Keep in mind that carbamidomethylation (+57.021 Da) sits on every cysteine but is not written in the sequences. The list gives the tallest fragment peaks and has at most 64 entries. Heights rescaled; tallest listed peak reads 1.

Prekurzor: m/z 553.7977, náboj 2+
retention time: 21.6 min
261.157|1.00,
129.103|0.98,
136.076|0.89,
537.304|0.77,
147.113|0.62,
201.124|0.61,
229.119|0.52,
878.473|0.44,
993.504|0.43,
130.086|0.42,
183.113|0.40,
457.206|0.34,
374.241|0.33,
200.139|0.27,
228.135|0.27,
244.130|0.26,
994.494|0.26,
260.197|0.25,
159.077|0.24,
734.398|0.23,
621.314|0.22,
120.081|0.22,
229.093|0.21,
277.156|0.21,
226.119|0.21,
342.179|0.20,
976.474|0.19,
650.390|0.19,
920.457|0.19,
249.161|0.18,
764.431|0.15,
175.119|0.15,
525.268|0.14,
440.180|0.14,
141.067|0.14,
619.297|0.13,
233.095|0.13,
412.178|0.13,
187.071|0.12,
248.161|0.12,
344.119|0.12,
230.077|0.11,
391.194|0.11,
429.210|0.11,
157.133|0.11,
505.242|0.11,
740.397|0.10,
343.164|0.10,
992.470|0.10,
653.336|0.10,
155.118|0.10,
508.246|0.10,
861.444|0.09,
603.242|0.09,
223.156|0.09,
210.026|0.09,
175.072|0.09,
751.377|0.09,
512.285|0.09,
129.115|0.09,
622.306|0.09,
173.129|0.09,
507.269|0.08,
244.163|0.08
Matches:
  LDNNIYINK (prob. 99%)
Formula: C49H79N13O16; Theoretical neutral mass: 1105.5768 Da; Precursor error: +3.7 ppm; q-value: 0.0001; Order not fixed by the main ion series: none
Interpreted peaks:
261.157|1.00 <y2>,
129.103|0.98 <y1-H2O>,
136.076|0.89 <Imm-Y>,
537.304|0.77 <y4>,
147.113|0.62 <y1>,
201.124|0.61 <a2>,
229.119|0.52 <b2>,
878.473|0.44 <y7>,
993.504|0.43 <y8>,
130.086|0.42 <y1-NH3>,
183.113|0.40 <unassigned>,
457.206|0.34 <b4>,
374.241|0.33 <y3>,
200.139|0.27 <int(NI-CO)>,
228.135|0.27 <int(NI)>,
244.130|0.26 <y2-NH3>,
994.494|0.26 <unassigned>,
260.197|0.25 <unassigned>,
159.077|0.24 <unassigned>,
734.398|0.23 <unassigned>,
621.314|0.22 <unassigned>,
120.081|0.22 <unassigned>,
229.093|0.21 <int(NN)>,
277.156|0.21 <int(IY)>,
226.119|0.21 <unassigned>,
342.179|0.20 <int(NNI)>,
976.474|0.19 <y8-NH3>,
650.390|0.19 <y5>,
920.457|0.19 <unassigned>,
249.161|0.18 <int(IY-CO)>,
764.431|0.15 <y6>,
175.119|0.15 <unassigned>,
525.268|0.14 <unassigned>,
440.180|0.14 <b4-NH3>,
141.067|0.14 <unassigned>,
619.297|0.13 <unassigned>,
233.095|0.13 <unassigned>,
412.178|0.13 <unassigned>,
187.071|0.12 <unassigned>,
248.161|0.12 <unassigned>,
344.119|0.12 <int(DNN)>,
230.077|0.11 <int(DN)>,
391.194|0.11 <unassigned>,
429.210|0.11 <a4>,
157.133|0.11 <unassigned>,
505.242|0.11 <int(NNIY)>,
740.397|0.10 <unassigned>,
343.164|0.10 <b3>,
992.470|0.10 <unassigned>,
653.336|0.10 <unassigned>,
155.118|0.10 <unassigned>,
508.246|0.10 <unassigned>,
861.444|0.09 <y7-NH3>,
603.242|0.09 <unassigned>,
223.156|0.09 <unassigned>,
210.026|0.09 <unassigned>,
175.072|0.09 <unassigned>,
751.377|0.09 <unassigned>,
512.285|0.09 <unassigned>,
129.115|0.09 <unassigned>,
622.306|0.09 <unassigned>,
173.129|0.09 <unassigned>,
507.269|0.08 <unassigned>,
244.163|0.08 <unassigned>

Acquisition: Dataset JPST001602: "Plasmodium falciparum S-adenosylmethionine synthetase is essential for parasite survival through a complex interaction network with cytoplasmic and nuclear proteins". Sample details: organism: Plasmodium falciparum; strain: NF54; extract: streptavidin pull-down of biotinylated proteins; method: nanoLC-MS/MS Orbitrap Exploris 480 DDA positive mode. Digestion enzyme: trypsin. The method of fragmentation was HCD.